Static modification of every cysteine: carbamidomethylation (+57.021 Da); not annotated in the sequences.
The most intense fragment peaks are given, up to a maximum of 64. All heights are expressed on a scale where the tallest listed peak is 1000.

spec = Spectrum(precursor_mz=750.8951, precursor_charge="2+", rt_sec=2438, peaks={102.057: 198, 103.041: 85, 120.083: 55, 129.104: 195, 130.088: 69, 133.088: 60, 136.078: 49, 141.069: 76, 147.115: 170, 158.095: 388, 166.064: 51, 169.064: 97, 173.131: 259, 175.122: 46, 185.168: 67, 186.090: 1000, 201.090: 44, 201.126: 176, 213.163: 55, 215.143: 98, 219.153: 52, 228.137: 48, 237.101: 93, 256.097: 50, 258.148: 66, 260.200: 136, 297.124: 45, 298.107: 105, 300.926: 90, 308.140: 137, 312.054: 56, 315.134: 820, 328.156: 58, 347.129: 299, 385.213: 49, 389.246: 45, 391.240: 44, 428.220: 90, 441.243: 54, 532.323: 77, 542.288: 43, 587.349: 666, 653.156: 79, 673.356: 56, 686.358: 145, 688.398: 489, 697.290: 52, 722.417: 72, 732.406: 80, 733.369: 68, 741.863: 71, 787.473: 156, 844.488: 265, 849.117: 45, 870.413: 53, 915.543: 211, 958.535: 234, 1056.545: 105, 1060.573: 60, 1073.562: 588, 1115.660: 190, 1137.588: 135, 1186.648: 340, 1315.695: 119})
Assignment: NAEIDNGVTPTELK, 0.99
Monoisotopic mass: 1499.7468 Da | Error: +19.2 ppm | Bonds covered: 11 of 13 | Order not shown by the fragments: N1-A2, P10-T11
Peaks accounted for:
147.115,y1 +K
260.200,y2 +L
389.246,y3 +E
587.349,y5 +PT
688.398,y6 +T
787.473,y7 +V
844.488,y8 +G
958.535,y9 +N
1073.562,y10 +D
1186.648,y11 +I
1315.695,y12 +E
186.090,b2 +NA
315.134,b3 +E
428.220,b4 +I
129.104,y1-H2O
130.088,y1-NH3
1056.545,y10-NH3
169.064,b2-NH3
297.124,b3-H2O
298.107,b3-NH3
697.290,b7-NH3
158.095,a2
173.131,internal-VT-CO
201.090,internal-AE
201.126,internal-VT
258.148,internal-GVT
328.156,internal-PTE
441.243,internal-PTEL
102.057,immonium E

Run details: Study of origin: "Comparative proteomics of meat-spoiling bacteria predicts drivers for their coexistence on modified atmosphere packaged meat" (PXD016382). Recorded for this sample: material: bacterial cells; medium: meat simulation medium; time: exponential growth phase. Protein digestion was performed with trypsin. Instrument and fragmentation method: Q Exactive HF-X, HCD.